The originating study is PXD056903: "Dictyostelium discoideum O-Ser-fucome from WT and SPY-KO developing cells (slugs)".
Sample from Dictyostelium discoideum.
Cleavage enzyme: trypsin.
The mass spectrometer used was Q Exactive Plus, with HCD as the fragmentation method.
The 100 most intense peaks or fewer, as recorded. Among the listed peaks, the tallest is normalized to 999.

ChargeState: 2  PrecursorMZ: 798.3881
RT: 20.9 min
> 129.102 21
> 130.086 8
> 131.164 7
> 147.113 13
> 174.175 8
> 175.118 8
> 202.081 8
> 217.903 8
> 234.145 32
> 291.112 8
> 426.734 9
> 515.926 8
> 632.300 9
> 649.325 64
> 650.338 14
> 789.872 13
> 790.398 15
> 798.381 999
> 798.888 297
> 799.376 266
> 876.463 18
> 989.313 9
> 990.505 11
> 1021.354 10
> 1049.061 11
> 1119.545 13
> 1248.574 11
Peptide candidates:
1. RLYTDLNNEENSK (confidence 99%)
PTMs: none
Theoretical neutral mass: 1594.7587 Da
Precursor error: +1.8 ppm
Bonds covered: 7 of 12
Protein: B box-type domain-containing protein (DDB_G0283255, Q54RD1)
Residues: 430-442
Protein's organism: Dictyostelium discoideum
Observed mass: 1594.762 Da
Identified fragments:
129.102 y1-H2O
130.086 y1-NH3
147.113 y1
202.081 internal NS
234.145 y2
632.300 b5-NH3
649.325 b5
789.872 parent-NH3^2
798.381 parent^2
798.888 parent^2 13C
876.463 b7
990.505 b8
1119.545 b9
1248.574 b10